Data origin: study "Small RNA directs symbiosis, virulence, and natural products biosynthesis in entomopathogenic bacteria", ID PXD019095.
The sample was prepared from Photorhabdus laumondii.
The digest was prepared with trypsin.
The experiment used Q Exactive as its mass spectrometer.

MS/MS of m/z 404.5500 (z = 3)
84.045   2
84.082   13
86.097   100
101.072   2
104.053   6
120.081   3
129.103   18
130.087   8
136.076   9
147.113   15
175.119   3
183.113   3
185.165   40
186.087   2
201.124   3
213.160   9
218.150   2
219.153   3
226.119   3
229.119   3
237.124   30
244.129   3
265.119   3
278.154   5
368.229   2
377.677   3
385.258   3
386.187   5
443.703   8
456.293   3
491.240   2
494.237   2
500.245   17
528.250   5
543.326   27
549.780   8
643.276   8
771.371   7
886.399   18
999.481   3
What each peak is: 147.11 is y1, 278.15 is y2, 528.25 is y4, 643.28 is y5, 771.37 is y6, 386.19 is y6^2, 886.40 is y7, 443.70 is y7^2, 999.48 is y8, 500.25 is y8^2, 549.78 is y9^2, 213.16 is b2, 129.10 is y1-18, 130.09 is y1-17, 377.68 is y6-17^2, 491.24 is y8-18^2, 185.17 is a2, 201.12 is int. LD-28, 229.12 is int. LD, 244.13 is int. DK, 84.08 is imm(K-17), 86.10 is imm(L/I), 104.05 is imm(M), 136.08 is imm(Y)
Candidate peptides:
1) IVLDKDSYMK (99%)
Modifications: none; Molecular formula: C54H90N12O17S; Calculated mass: 1210.6268 Da; Precursor error: +1.2 ppm; Cleavages seen: 8 of 9; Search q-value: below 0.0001; Observed mass: 1210.628 Da; Order not fixed by the main ion series: S7-Y8